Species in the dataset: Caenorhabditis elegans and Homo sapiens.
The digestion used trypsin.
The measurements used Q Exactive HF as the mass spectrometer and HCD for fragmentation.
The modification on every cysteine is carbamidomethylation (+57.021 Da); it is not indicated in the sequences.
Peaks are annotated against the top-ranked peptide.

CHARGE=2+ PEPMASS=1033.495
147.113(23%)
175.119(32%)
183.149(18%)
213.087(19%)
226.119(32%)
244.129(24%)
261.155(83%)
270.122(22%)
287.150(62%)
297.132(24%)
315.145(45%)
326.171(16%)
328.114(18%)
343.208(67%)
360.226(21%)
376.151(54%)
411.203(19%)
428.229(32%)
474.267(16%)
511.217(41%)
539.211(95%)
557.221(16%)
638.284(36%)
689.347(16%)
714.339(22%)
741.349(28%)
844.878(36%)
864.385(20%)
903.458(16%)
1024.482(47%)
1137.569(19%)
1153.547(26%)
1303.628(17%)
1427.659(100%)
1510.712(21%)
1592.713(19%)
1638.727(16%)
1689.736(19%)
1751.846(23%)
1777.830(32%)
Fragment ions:
ion	m/z
y1	147.113
y2	261.155
y3	360.226
y4	474.267
y9	1153.547
y12	1510.712
y13	1638.727
y14	1751.846
b2	315.145
b3	428.229
b10	1303.628
b12	1592.713
y2-17	244.129
b2-18	297.132
b3-17	411.203
b13-17	1689.736
b13-18^2	844.878
a2	287.150
precursor-18^2	1024.482
Suggested sequence: QWLQEIDRYACENVNK [0.99]
Mods: only the fixed ones
Bond coverage: 9 of 15
Residues the ladder does not order: Q1-W2, E5-D7, R8-A10, C11-E12